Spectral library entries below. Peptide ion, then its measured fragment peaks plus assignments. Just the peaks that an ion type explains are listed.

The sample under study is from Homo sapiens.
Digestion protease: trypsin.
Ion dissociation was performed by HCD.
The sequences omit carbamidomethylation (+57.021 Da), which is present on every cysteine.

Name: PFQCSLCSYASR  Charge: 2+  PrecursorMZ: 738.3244
120.081 40 F immonium
136.076 53 Y immonium
175.119 43 y1
217.134 92 a2
245.128 68 b2
262.152 11 y2
333.186 17 y3
373.186 75 b3
583.281 50 y5
607.259 47 y10-H2O(2+)
616.261 17 y10(2+)
689.795 17 y11(2+)
729.819 15 prec-NH3(2+)
743.315 67 y6
856.385 14 y7
943.432 67 y8
1103.460 100 y9
1214.498 15 b10
1231.518 75 y10
Estimated probability: 99%

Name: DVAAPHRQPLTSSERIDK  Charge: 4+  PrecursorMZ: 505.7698
101.072 5 Q immonium
102.056 6 E immonium
110.072 24 H immonium
129.103 24 y1-H2O
130.087 4 y1-NH3
147.113 6 y1
187.108 100 a2
215.103 26 b2
286.140 12 b3
522.951 5 y13(3+)
555.304 23 y14(3+)
783.923 10 y13(2+)
823.938 4 y14-NH3(2+)
832.449 10 y14(2+)
832.952 14 y14(2+) 13C
834.431 14 y7
935.482 21 y8
Estimated probability: 99%

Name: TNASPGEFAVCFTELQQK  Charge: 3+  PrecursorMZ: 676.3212
147.113 40 y1
155.081 11 PG internal
216.098 62 b2
219.113 11 FA internal
242.149 23 LQ internal
257.160 14 y2-H2O
258.144 30 y2-NH3
260.105 12 VC internal
275.171 25 y2
280.111 27 CF-CO internal
284.124 43 PGE internal
287.135 29 b3
308.106 14 CF internal
356.155 11 b4-H2O
374.166 18 b4
385.219 28 y3-H2O
386.203 34 y3-NH3
431.192 27 PGEF internal
502.229 28 PGEFA internal
516.315 49 y4
601.299 24 PGEFAV internal
639.270 12 b7-H2O
640.252 11 b7-NH3
645.358 40 y5
657.283 43 b7
746.404 87 y6
804.353 36 b8
857.378 16 b9-H2O
858.367 24 b9-NH3
875.382 32 b9
893.472 90 y7
957.437 10 b10-NH3
974.454 14 b10
1035.491 9 y8-H2O
1036.478 18 y8-NH3
1053.503 100 y8
1152.571 31 y9
1223.615 13 y10
Estimated probability: 99%

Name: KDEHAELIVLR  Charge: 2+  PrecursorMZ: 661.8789
110.072 7 H immonium
175.120 31 y1
226.119 8 b2-H2O
244.131 12 b2
249.100 9 EH-H2O internal
267.110 9 EH internal
271.178 6 y2-NH3
288.204 9 y2
373.175 13 b3
387.273 11 y3
475.794 40 y8(2+)
482.236 8 a4
500.359 29 y4
510.234 34 b4
531.812 8 y9-NH3(2+)
540.315 28 y9(2+)
581.268 13 b5
597.831 41 y10(2+)
598.331 47 y10(2+) 13C
613.438 32 y5
652.870 40 prec-H2O(2+)
653.371 62 prec-NH3(2+)
742.491 55 y6
813.527 100 y7
950.587 70 y8
1079.635 29 y9
1194.648 26 y10
Estimated probability: 99%